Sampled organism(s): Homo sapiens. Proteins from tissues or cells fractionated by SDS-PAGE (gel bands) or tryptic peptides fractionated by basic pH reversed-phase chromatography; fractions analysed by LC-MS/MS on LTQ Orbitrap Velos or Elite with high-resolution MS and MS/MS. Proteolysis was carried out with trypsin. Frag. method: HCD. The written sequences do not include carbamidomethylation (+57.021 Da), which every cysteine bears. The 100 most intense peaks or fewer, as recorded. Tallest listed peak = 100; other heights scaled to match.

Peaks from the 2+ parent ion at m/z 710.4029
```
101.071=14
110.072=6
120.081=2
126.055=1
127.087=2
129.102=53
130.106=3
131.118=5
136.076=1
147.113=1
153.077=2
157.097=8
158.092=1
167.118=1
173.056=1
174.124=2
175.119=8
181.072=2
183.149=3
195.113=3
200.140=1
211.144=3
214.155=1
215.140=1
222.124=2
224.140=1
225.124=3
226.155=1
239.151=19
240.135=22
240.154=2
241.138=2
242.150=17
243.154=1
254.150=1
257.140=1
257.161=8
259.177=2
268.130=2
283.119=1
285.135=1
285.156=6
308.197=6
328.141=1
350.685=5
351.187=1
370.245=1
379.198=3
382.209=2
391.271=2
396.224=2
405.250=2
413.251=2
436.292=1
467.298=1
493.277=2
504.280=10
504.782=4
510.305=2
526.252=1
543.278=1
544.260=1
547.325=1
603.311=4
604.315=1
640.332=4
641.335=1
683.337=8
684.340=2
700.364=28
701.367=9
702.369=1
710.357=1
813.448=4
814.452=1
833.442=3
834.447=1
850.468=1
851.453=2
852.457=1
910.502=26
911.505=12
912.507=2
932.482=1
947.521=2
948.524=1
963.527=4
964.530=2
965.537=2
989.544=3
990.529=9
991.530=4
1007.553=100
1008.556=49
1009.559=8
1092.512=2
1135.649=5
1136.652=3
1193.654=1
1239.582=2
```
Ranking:
  [Carbamyl]-IQKPPLPPTTER (prob. 99%)
PTMs: carbamylation on the N-terminus
Precursor error: +2.2 ppm
Intensity explained: 74%
Protein match: Lymphocyte cytosolic protein 2 (LCP2, Q13094)
Location: 282-293
Protein's organism: Homo sapiens
What each peak is: imm(Q) at 101.071, a1 at 129.102, a1 isotope at 130.106, b1 at 157.097, y1-NH3 at 158.092, int. PP-CO at 167.118, y1 at 175.119, int. PL-CO at 183.149, int. PP at 195.113, int. PL at 211.144, int. KP at 226.155, a2 at 257.161, b2-NH3 at 268.130, b2 at 285.156, int. PPL at 308.197, y6^2+ at 350.685, y6^2+ isotope at 351.187, b3-NH3 at 396.224, int. PPLP at 405.250, b3 at 413.251, int. KPPL at 436.292, b4-NH3 at 493.277, y9^2+ at 504.280, y9^2+ isotope at 504.782, b4 at 510.305, int. PPTTE at 526.252, y5 at 603.311, y5 isotope at 604.315, y6-NH3 at 683.337, y6-NH3 isotope at 684.340, y6 at 700.364, y6 isotope at 701.367, y6 2nd isotope at 702.369, y7 at 813.448, y7 isotope at 814.452, y8 at 910.502, y8 isotope at 911.505, y8 2nd isotope at 912.507, y9-H2O at 989.544, y9-NH3 at 990.529, y9-NH3 isotope at 991.530, y9 at 1007.553, y9 isotope at 1008.556, y9 2nd isotope at 1009.559, y10 at 1135.649, y10 isotope at 1136.652